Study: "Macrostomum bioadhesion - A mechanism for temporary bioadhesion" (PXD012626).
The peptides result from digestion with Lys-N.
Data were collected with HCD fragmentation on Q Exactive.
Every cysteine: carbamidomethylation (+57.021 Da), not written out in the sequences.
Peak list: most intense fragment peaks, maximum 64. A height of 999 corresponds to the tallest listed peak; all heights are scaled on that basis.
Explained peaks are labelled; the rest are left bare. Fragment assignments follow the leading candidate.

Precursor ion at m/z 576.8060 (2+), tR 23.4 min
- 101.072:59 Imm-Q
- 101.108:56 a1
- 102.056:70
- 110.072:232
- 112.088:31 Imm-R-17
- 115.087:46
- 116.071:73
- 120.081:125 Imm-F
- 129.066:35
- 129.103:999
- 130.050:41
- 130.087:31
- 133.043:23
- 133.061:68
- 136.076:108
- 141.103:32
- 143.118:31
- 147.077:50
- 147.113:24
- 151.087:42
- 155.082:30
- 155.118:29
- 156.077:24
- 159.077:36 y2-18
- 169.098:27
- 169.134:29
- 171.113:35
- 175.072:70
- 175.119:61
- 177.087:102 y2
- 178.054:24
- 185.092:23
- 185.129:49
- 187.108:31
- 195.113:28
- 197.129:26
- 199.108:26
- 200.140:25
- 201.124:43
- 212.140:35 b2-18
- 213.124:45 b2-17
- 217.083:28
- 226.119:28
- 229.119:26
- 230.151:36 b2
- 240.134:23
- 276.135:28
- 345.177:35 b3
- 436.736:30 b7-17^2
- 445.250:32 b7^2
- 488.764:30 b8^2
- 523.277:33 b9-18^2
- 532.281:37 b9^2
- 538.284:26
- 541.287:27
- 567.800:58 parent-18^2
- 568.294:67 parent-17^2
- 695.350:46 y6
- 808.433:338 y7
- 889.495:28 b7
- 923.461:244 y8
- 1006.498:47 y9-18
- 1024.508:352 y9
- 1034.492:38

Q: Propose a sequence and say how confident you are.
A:
#1 KTDLRFQSSA (prob. 0.99)

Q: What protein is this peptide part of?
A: Histone H3 (BOX15_Mlig007297g1, A0A267ER72), residues 94 to 103; it is shared, with other genes numbering 2.

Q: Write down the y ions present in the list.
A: y2, y6, y7, y8 and y9.